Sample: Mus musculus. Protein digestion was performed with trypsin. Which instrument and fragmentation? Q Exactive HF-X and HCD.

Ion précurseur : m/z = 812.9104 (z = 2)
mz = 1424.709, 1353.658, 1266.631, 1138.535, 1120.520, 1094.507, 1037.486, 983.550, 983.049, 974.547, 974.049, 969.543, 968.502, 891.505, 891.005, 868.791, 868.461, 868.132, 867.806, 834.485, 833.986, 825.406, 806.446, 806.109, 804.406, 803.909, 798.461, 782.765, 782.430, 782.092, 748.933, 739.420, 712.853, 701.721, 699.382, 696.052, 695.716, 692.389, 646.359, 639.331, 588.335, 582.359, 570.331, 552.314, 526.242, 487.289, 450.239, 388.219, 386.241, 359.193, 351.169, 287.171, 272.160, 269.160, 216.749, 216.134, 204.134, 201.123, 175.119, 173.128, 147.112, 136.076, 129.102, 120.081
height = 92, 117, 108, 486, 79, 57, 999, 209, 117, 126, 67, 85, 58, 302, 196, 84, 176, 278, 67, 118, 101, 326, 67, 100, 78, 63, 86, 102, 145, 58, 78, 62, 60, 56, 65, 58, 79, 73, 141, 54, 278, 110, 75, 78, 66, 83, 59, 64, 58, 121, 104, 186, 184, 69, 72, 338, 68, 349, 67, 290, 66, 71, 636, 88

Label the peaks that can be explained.
- 175.119: y1+
- 526.242: y4+
- 639.331: y5+
- 825.406: y6+
- 1037.486: y8+
- 1138.535: y9+
- 1266.631: y10+
- 1353.658: y11+
- 1424.709: y12+
- 712.853: y12++
- 201.123: b2+
- 272.160: b3+
- 359.193: b4+
- 487.289: b5+
- 588.335: b6+
- 1120.520: y9-H2O+
- 570.331: b6-H2O+
- 173.128: a2+
- 803.909: precursor-H2O++
- 804.406: precursor-NH3++
- 216.134: int. SK
- 269.160: int. ASK-H2O
- 287.171: int. ASK
- 388.219: int. ASKT
- 136.076: imm(Y)

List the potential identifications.
1. SLASKTPDWLGYMR [firm, 99%]
Probably co-isolated: INRVTDRNITLSLVANPSHLEAADPVVM[+15.9949]GK (4+, m/z 812.44): y1+ 147.112, y2+ 204.134, y3+ 351.169, y4+ 450.239, y6+ 646.359, b6+ 699.382